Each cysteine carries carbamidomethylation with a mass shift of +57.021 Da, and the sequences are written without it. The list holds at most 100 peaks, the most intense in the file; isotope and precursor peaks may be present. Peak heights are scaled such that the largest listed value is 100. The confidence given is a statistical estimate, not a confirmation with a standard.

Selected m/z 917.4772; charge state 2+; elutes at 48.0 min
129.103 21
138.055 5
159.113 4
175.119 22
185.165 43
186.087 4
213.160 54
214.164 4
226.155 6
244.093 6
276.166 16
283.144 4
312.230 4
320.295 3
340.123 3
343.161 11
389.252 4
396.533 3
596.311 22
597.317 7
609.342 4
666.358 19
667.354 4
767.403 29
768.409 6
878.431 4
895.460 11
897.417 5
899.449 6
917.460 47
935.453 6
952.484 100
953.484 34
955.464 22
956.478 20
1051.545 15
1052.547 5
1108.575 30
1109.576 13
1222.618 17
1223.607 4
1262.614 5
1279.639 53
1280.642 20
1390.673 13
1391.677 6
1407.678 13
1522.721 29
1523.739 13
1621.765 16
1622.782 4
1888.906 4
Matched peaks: 952.484 y(9); 213.160 b(2); 1279.639 y(13); 185.165 a(2); 953.484 y(9) isotope; 1108.575 y(11); 1522.721 y(15); 767.403 y(7); 175.119 y(1); 1280.642 y(13) isotope; 666.358 y(6); 1222.618 y(12); 276.166 y(2); 1051.545 y(10); 1390.673 y(14)-NH3; 1109.576 y(11) isotope; 1407.678 y(14); 343.161 VDQ internal; 895.460 y(8); 935.453 y(9)-NH3; 244.093 DQ internal; 768.409 y(7) isotope; 1391.677 y(14)-NH3 isotope; 1052.547 y(10) isotope; 1262.614 y(13)-NH3; 312.230 b(3); 389.252 y(3); 878.431 y(8)-NH3; 186.087 QG internal; 214.164 b(2) isotope; 609.342 y(5)
Proposed sequence: VIVDQGNGVGQTGGYITR
ID confidence: 99%
Formula: C78H128N24O27
Explained intensity: 73%
Backbone bonds with an ion: 15 of 17
From protein: Synaptosomal-associated protein (DPMN_102075, A0A9D4LK13)
Species: Dreissena polymorpha

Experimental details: Source species: Dreissena polymorpha. For digestion, trypsin was used. MS used: Q Exactive.